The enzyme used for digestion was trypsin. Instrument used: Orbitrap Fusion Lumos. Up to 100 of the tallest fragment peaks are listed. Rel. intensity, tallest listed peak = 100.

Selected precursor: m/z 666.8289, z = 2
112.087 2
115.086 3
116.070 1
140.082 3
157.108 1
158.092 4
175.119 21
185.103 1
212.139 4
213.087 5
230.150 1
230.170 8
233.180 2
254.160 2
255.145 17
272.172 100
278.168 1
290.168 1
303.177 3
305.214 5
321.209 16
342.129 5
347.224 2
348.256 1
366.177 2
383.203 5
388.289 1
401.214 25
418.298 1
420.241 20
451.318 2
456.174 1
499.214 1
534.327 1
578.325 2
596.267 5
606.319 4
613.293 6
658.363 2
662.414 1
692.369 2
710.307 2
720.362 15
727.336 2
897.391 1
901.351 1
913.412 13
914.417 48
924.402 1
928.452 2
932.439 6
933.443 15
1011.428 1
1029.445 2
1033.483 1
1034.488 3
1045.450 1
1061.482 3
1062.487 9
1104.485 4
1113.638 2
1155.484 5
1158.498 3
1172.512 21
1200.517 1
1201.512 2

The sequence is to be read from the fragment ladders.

Since the precursor at m/z 666.8289 has charge 2+, its neutral mass is 1331.643 Da.

Series: y; read from: C-terminus; start: water plus a proton (19.018):
y1 175.119: +156.101 = R
y2 272.172: +97.053 = P
y3 401.214: +129.042 = E
y5 613.293: +212.079 = possibly D + P (order not shown)
y6 727.336: +114.043 = N
y7 913.412: +186.076 = W
Gap from the last y ion to MH+: 419.24 = D with the terminal +304.21

b series (read from the N-terminus; start 1.007, a proton):
b1 420.241: +419.234 = D with the terminal +304.21
b2 606.319: +186.078 = W
b3 720.362: +114.043 = N
b5 932.439: +212.077 = possibly D + P (order not shown)
b6 1061.482: +129.043 = E
Difference between MH+ less water and the last b ion: 253.16 = possibly P + R (order not shown)

These steps get as far as [TMTpro]-DWN[gap 212.077]EPR, leaving the gaps open.

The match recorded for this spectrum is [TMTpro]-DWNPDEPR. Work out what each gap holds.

212.077: PD, 212.080 by calculation
Its calculated mass is 1331.643 Da, and the precursor gives 1331.643.

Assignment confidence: high
Matched peaks: imm R-NH3 112.087, y_1-H2O 157.108, y_1-NH3 158.092, y_1 175.119, internal-PD 213.087, y_2-H2O 254.160, y_2-NH3 255.145, y_2 272.172, whole tag 305.214, internal-PDE 342.129, y_3-H2O 383.203, y_3 401.214, b_1 420.241, internal-NPDE 456.174, y_4-NH3 499.214, a_2 578.325, y_5-NH3 596.267, b_2 606.319, y_5 613.293, a_3 692.369, y_6-NH3 710.307, b_3 720.362, y_6 727.336, y_7 913.412, b_5 932.439, a_6 1033.483, b_6 1061.482